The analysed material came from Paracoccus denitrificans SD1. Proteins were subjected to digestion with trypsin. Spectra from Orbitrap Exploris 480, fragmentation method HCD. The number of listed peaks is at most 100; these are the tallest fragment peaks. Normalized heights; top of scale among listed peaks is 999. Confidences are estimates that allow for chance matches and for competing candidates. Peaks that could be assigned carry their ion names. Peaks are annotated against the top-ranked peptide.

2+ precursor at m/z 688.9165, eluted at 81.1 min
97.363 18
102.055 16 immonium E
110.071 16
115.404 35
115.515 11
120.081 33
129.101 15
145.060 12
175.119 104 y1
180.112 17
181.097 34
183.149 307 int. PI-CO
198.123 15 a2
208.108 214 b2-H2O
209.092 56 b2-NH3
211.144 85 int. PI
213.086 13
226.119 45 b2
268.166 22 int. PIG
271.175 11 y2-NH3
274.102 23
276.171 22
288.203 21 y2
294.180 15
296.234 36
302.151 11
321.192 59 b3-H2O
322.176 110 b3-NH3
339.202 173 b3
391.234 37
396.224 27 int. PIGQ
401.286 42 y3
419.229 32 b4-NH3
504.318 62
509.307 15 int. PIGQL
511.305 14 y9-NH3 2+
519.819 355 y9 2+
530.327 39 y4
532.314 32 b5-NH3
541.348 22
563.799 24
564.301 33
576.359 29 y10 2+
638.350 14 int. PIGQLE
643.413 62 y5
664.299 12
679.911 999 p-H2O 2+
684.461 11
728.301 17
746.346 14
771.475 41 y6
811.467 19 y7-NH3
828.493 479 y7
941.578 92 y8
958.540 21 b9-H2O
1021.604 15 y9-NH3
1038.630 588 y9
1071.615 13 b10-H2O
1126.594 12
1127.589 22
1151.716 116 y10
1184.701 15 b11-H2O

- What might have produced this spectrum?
  QPIPIGQLELIR
Certainty: almost certain, 99%

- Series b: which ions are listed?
  b2 and b3.

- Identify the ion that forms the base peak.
  m/z 679.911 represents p-H2O 2+, namely the whole peptide after loss of water.

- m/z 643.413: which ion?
  The signal at m/z 643.413 corresponds to y5, namely the last 5 residues (LELIR), charge 1+.